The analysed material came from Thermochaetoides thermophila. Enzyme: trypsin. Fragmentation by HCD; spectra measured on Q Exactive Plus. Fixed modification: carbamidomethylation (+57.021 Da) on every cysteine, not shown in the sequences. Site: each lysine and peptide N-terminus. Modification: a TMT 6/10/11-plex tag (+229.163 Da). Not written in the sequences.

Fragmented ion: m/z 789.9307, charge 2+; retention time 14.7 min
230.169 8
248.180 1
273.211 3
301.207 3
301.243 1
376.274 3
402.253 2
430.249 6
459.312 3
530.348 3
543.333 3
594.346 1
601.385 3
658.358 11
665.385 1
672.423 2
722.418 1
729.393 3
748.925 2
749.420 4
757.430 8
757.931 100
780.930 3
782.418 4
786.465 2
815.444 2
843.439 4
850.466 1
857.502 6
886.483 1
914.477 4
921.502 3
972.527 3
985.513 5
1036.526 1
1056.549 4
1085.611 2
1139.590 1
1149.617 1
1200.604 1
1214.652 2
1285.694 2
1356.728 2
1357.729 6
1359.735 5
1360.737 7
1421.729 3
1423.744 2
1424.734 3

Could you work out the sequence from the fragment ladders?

The neutral mass calculated from the precursor m/z 789.9307 and charge 2+ is 1577.847 Da.

y series, C-terminal residue first, counted from water plus a proton (19.018):
y1 376.274: +357.256 = K(+229.16)
y3 594.346: +218.072 = a gap that could be A + M(+15.99), or M + S
y4 665.385: +71.039 = A
y6 850.466: +185.081 = a gap that could be A + N, or G + Q
y7 921.502: +71.036 = A
y8 1036.526: +115.024 = D
y9 1149.617: +113.091 = L/I
Beyond the last y ion, up to the whole peptide (MH+): 429.24 = a gap that could be A + E, after taking off the terminal +229.16

Reading the b ions from the N-terminus, with a proton (1.007) as the start:
b1 301.207: +300.200 = A with the terminal +229.16
b2 430.249: +129.042 = E
b3 543.333: +113.084 = L/I
b4 658.358: +115.025 = D
b5 729.393: +71.035 = A
b6 843.439: +114.046 = N
b7 914.477: +71.038 = A
b8 985.513: +71.036 = A
b9 1056.549: +71.036 = A
Last b ion to MH+ minus water: 504.29 = a gap that could be K(+229.16) + M(+15.99)

b 1056.549 plus y 376.274 differs from the neutral mass plus two protons by 147.04 = M(+15.99)

The matched peptide is AELDANAAAM(+15.99)K, calculated mass 1577.849 Da. Caveat: nothing in these steps tells L from I.

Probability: 99%
Fragment ions: 376.274 -> y1 | 594.346 -> y3 | 665.385 -> y4 | 850.466 -> y6 | 921.502 -> y7 | 1036.526 -> y8 | 1149.617 -> y9 | 301.207 -> b1 | 430.249 -> b2 | 543.333 -> b3 | 658.358 -> b4 | 729.393 -> b5 | 843.439 -> b6 | 914.477 -> b7 | 985.513 -> b8 | 1056.549 -> b9 | 459.312 -> y2-CH4SO | 530.348 -> y3-CH4SO | 601.385 -> y4-CH4SO | 672.423 -> y5-CH4SO | 786.465 -> y6-CH4SO | 857.502 -> y7-CH4SO | 972.527 -> y8-CH4SO | 1085.611 -> y9-CH4SO | 1214.652 -> y10-CH4SO | 1139.590 -> b10-CH4SO | 273.211 -> a1 | 402.253 -> a2 | 815.444 -> a6 | 886.483 -> a7 | 757.931 -> precursor-CH4SO++ | 780.930 -> precursor-H2O++ | 230.169 -> intact tag